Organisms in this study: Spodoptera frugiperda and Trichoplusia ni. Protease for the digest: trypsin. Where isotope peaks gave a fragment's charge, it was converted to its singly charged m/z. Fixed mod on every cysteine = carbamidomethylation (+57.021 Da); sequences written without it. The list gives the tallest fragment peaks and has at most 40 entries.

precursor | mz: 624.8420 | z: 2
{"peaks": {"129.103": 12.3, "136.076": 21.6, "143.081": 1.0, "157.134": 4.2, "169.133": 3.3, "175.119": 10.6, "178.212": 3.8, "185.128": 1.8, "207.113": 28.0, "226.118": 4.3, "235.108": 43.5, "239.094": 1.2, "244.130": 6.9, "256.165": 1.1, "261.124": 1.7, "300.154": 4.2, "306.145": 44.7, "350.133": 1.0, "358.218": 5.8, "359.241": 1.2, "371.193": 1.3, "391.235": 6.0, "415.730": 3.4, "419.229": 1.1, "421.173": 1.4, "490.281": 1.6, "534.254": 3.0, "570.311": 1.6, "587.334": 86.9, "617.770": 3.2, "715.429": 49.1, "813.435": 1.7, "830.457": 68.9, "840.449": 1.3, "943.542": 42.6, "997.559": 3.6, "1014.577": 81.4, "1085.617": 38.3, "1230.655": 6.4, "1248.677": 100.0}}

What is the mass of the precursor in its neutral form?
1247.669 Da, where the mass equals 2 times (m/z − 1.00728).

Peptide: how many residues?
11 residues.

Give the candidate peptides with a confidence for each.
YAALDKPMAIR
Assignment confidence: confident
Not ruled out: -

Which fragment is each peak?
175.119 [y1]; 359.241 [y3]; 490.281 [y4]; 587.334 [y5]; 715.429 [y6]; 358.218 [y6^2+]; 830.457 [y7]; 415.730 [y7^2+]; 943.542 [y8]; 1014.577 [y9]; 1085.617 [y10]; 235.108 [b2]; 306.145 [b3]; 419.229 [b4]; 534.254 [b5]; 570.311 [y5-17]; 813.435 [y7-17]; 997.559 [y9-17]; 207.113 [a2]; 391.235 [a4]; 1248.677 [precursor]; 143.081 [int(AA)]; 157.134 [int(AL-28)]; 185.128 [int(AL)]; 244.130 [int(DK)]; 256.165 [int(AAL)]; 300.154 [int(ALD)]; 371.193 [int(AALD)]; 136.076 [immonium Y]

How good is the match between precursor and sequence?
The calculated value is m/z 624.8421, and the resulting error is -0.1 ppm.

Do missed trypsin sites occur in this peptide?
No.

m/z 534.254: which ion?
m/z 534.254 corresponds to b5, i.e. the first 5 residues (YAALD), charge 1+.

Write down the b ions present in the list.
b2, b3, b4 and b5.